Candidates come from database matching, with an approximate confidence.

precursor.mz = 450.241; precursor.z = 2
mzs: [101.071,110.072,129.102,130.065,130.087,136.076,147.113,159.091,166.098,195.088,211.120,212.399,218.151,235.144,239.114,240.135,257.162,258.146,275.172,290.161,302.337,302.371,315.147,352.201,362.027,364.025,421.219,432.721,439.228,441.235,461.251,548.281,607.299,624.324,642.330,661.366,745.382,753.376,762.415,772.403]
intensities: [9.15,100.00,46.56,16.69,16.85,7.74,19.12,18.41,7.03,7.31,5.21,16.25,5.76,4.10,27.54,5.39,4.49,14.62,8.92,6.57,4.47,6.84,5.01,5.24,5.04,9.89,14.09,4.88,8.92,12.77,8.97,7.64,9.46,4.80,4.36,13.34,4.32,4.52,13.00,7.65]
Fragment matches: y1 +K (147.113), y2 +Q (275.172), y3 +W (461.251), y4 +S (548.281), y5 +L (661.366), y6 +T (762.415), b2 +HT (239.114), b3 +L (352.201), b4 +S (439.228), b6 +WQ (753.376), y1-18 (129.102), y1-17 (130.087), y2-18 (257.162), y2-17 (258.146), y6-17 (745.382), b4-18 (421.219), b5-18 (607.299), a2 (211.120), parent-18^2+ (441.235), int WQ (315.147), imm. Q (101.071), imm. H (110.072), imm. W (159.091)
Candidates:
- HTLSWQK - high, 99%
Modifications: none
Formula: C41H62N12O11
Theoretical neutral mass: 898.4661 Da
Cleavages seen: 6 of 6
Measured neutral mass: 898.467 Da
Order not shown by the fragments: none

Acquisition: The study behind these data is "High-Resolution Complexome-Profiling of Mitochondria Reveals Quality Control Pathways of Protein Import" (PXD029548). The sample under study is from Saccharomyces cerevisiae. Recorded for this sample: material: isolated mitochondria; extract: digitonin-solubilised protein complexes, blue native gel slice; fraction: gel slice 113. Digestion enzyme: trypsin. Source instrument: Orbitrap Exploris 480.